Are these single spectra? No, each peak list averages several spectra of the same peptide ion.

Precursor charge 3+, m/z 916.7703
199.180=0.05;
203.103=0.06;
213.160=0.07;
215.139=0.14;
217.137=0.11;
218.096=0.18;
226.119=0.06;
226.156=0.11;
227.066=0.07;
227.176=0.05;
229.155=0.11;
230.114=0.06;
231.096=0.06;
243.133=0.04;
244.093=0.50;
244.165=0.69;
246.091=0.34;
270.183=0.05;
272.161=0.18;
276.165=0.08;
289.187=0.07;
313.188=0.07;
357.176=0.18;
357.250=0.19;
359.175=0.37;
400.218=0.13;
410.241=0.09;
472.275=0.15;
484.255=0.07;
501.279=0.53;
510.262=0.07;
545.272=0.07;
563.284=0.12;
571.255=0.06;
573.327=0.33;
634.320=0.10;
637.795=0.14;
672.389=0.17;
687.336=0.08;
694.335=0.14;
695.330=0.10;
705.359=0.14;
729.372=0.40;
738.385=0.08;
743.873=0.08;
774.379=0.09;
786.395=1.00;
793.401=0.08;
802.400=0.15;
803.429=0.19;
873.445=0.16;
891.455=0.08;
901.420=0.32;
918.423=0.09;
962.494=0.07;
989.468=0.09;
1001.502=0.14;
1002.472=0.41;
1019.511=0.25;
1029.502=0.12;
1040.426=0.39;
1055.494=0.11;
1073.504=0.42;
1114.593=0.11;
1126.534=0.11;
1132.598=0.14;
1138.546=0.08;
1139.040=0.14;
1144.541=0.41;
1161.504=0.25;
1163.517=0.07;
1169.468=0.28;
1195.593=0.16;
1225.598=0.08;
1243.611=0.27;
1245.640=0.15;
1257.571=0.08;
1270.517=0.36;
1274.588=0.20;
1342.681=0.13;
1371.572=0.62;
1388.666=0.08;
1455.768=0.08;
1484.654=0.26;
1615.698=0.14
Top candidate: SALQYAASVAGLM[+15.9949]ITTEC[+119.0041]MVTDLPK (80%) / SALQYAASVAGLMITTEC[+119.0041]M[+15.9949]VTDLPK (20%)
From protein: Chaperonin GroEL (groEL, P0A6F5) | Protein's organism: Escherichia coli
Assignments (best match):
244.165 y2
357.250 y3
472.275 y4
573.327 y5
672.389 y6
803.429 y7
272.161 b3
400.218 b4
563.284 b5
634.320 b6
705.359 b7
891.455 b9
962.494 b10
1019.511 b11
1132.598 b12
226.156 y2-H2O
786.395 y7-NH3
545.272 b5-H2O
687.336 b7-H2O
774.379 b8-H2O
873.445 b9-H2O
1001.502 b11-H2O
1114.593 b12-H2O
230.114 AAS internal
313.188 ALQ internal

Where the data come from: The sample under study is from Escherichia coli. Ion dissociation was performed by HCD.